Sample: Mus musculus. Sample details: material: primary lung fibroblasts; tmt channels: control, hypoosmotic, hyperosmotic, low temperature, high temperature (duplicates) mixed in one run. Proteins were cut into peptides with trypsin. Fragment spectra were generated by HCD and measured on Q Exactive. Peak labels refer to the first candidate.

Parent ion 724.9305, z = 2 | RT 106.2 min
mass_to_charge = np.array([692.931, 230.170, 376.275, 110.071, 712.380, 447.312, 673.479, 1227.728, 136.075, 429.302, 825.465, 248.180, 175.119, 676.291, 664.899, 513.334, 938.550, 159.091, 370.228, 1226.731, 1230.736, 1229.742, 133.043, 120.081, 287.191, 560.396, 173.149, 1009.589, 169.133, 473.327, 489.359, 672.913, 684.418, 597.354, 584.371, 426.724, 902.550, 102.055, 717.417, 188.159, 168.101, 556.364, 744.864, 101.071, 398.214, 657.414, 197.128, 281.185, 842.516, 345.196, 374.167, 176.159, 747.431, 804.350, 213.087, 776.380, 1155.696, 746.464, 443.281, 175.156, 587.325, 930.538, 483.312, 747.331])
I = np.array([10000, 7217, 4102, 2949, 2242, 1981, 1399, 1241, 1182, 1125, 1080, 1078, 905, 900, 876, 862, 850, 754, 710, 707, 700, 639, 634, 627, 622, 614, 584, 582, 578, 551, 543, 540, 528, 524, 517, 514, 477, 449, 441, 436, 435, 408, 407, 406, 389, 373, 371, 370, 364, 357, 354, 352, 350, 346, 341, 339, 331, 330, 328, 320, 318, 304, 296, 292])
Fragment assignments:
- prec-CH4SO++, 692.931
- intact tag, 230.170
- y1, 376.275
- b5-CH4SO, 712.380
- y2, 447.312
- y4, 673.479
- y2-H2O, 429.302
- b6-CH4SO, 825.465
- b7-CH4SO, 938.550
- b2-CH4SO, 370.228
- b1, 287.191
- y3, 560.396
- b8-CH4SO, 1009.589
- b4-CH4SO, 597.354
- y6, 902.550
- b5, 776.380
- b3-CH4SO, 483.312
Potential peptides:
- [TMT6plex]-GM[Oxidation]INDLLAK[TMT6plex]	high, 99%
Molecular formula: C58[13C]8H115N13[15N]2O18S
Share of listed intensity explained: 55%
Protein: Plasminogen activator inhibitor 1 (Serpine1, P22777)
Residues: 169-177
Protein's organism: Mus musculus
Observed mass: 1447.846 Da